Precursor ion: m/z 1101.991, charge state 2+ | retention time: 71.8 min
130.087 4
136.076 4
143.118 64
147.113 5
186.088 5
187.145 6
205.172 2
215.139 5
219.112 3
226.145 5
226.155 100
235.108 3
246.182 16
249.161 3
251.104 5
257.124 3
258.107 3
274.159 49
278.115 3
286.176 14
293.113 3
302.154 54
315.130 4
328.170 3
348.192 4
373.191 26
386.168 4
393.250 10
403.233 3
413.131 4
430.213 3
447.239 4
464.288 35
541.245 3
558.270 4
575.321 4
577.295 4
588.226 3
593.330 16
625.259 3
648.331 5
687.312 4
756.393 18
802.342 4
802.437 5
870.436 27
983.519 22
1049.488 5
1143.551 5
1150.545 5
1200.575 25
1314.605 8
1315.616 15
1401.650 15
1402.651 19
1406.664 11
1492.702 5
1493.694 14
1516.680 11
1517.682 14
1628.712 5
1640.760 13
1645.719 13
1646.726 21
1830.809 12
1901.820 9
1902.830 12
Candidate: [Carbamidomethyl]-LMAGQEDSNGC[Carbamidomethyl]INYEAFVK - low, 50%; else LM[Carbamidomethyl]AGQEDSNGC[Carbamidomethyl]INYEAFVK - very low, 20%
Fragment ions (top candidate): 130.087 y1-NH3, 136.076 Imm-Y, 143.118 a1, 147.113 y1, 186.088 internal-GQ, 219.112 internal-AF, 246.182 y2, 257.124 internal-AGQ, 258.107 internal-QE, 274.159 a2, 278.115 internal-NY, 293.113 internal-YE, 302.154 b2, 315.130 internal-GQE, 373.191 b3, 386.168 internal-AGQE, 393.250 y3, 430.213 b4, 464.288 y4, 541.245 b5-NH3, 558.270 b5, 575.321 y5-H2O, 593.330 y5, 687.312 b6, 756.393 y6, 802.342 b7, 870.436 y7, 983.519 y8, 1143.551 y9, 1200.575 y10, 1314.605 y11, 1401.650 y12, 1402.651 y12 13C, 1516.680 y13, 1517.682 y13 13C, 1645.719 y14, 1646.726 y14 13C, 1830.809 y16, 1901.820 y17, 1902.830 y17 13C

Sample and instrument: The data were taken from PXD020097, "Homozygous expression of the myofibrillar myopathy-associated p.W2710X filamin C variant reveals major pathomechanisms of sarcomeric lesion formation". The sample analysed here came from Mus musculus. Digestion enzyme: trypsin. Measurements were performed with Q Exactive as the instrument.